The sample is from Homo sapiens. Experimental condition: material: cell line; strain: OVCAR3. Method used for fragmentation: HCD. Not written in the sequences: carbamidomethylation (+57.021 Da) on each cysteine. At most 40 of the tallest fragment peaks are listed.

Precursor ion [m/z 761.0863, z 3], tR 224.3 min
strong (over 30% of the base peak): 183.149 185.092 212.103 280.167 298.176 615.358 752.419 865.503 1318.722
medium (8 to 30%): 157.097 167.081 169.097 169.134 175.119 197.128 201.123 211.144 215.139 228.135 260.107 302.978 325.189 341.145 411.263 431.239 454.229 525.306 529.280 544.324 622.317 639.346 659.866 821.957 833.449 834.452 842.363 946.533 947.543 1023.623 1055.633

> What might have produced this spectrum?
PSILNNPNIPNEIIHALQAGR
Confidence: very high

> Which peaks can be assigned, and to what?
157.097 a(2)
167.081 b(2)-H2O
175.119 y(1)
183.149 int IP-CO
185.092 b(2)
201.123 int SI
211.144 int IP
212.103 int NP
228.135 int LN
280.167 b(3)-H2O
298.176 b(3)
325.189 int PNI
341.145 int PNE
411.263 b(4)
431.239 y(4)
454.229 int IPNE
525.306 b(5)
544.324 y(5)
615.358 y(6)
622.317 b(6)-NH3
639.346 b(6)
659.866 y(12)^2
752.419 y(7)
821.957 y(15)^2
865.503 y(8)
1318.722 y(12)

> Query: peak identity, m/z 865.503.
m/z 865.503: y(8), the last 8 residues (IHALQAGR), charge 1+.

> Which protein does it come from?
Heterogeneous nuclear ribonucleoprotein M (HNRNPM, P52272), residues 181 to 201.

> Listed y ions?
y1, y4, y5, y6, y7, y8, y12 and y15.

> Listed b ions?
b2, b3, b4, b5 and b6.